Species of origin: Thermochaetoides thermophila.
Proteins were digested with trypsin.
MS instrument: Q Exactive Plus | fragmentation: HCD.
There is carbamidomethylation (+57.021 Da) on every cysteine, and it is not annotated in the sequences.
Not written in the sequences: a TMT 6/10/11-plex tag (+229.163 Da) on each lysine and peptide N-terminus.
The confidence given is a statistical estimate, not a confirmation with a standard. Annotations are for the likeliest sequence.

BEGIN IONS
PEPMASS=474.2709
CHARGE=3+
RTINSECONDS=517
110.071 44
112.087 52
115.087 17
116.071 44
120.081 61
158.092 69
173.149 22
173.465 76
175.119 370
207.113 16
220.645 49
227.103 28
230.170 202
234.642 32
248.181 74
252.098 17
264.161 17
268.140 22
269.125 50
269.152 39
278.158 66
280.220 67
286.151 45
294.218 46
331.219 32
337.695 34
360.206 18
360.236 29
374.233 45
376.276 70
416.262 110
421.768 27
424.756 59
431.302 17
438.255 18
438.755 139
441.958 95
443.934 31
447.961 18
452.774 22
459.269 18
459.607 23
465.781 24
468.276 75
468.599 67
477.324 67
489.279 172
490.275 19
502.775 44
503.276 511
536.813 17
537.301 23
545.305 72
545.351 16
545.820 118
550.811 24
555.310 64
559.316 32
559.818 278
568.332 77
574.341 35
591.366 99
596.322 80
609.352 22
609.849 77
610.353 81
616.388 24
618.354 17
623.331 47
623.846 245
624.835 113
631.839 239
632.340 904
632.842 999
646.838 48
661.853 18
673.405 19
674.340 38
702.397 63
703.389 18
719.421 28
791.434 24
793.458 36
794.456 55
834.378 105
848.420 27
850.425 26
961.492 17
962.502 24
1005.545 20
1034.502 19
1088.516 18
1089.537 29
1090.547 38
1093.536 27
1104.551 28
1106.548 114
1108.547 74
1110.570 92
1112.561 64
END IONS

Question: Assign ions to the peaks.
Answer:
immonium R-NH3: 112.087
y(1)-NH3: 158.092
y(1): 175.119
cleaved tag: 230.170
y(2)-NH3: 286.151
b(1)²⁺: 294.218
b(2)²⁺: 374.233
y(3): 416.262
b(3)²⁺: 438.755
prec-NH3³⁺: 468.599
b(4)²⁺: 503.276
y(4): 545.305
b(5)-H2O²⁺: 550.811
b(5)²⁺: 559.818
b(6)²⁺: 623.846
y(6): 834.378
b(4): 1005.545

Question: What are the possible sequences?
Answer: {"KCEELQR": "99%"}
Apparently also in the isolation window: TTIAGTR/2 at m/z 474.79, with b(3) 545.351, b(4) 616.388, y(6) 618.354, b(5) 673.405